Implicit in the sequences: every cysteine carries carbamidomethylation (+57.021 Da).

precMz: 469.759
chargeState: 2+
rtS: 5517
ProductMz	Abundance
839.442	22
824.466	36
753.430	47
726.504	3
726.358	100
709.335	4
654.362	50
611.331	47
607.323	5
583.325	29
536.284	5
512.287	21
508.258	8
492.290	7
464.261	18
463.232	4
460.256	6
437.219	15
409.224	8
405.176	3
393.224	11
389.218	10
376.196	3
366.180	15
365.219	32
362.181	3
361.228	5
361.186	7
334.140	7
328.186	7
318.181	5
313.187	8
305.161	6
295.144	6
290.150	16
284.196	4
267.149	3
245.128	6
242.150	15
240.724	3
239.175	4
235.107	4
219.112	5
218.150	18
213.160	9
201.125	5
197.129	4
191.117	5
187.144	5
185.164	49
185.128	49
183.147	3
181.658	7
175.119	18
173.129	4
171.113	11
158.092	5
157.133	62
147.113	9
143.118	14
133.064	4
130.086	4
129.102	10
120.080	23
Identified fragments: 175.119 y1; 393.224 y3; 464.261 y4; 611.331 y5; 726.358 y6; 839.442 y7; 213.160 b2; 328.186 b3; 158.092 y1-NH3; 305.161 y2-NH3; 376.196 y3-NH3; 709.335 y6-NH3; 185.164 a2; 290.150 int(FAA); 334.140 int(DFA); 405.176 int(DFAA); 437.219 int(FAAF); 120.080 immonium F
Putative peptide: VLDFAAFR
Confidence: 99%
Chemical formula: C45H67N11O11
Theoretical neutral mass: 937.5022 Da
Matched intensity: 39%
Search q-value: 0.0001
Protein's organism: Mycobacterium tuberculosis
Precursor neutral mass: 937.503 Da
Stretches of unproven order: A6-F7
Looks chimeric with: IAVAAFFAK (2+, m/z 469.28): 147.113 y1; 185.128 b2; 218.150 y2; 284.196 b3; 365.219 y3; 512.287 y4; 583.325 y5; 654.362 y6; 753.430 y7; 824.466 y8

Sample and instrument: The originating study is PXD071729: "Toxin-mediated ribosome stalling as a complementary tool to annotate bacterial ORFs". The sample under study is from Mycobacterium tuberculosis H37Rv. The protein sample was treated with trypsin for digestion. Recorded on Orbitrap Eclipse.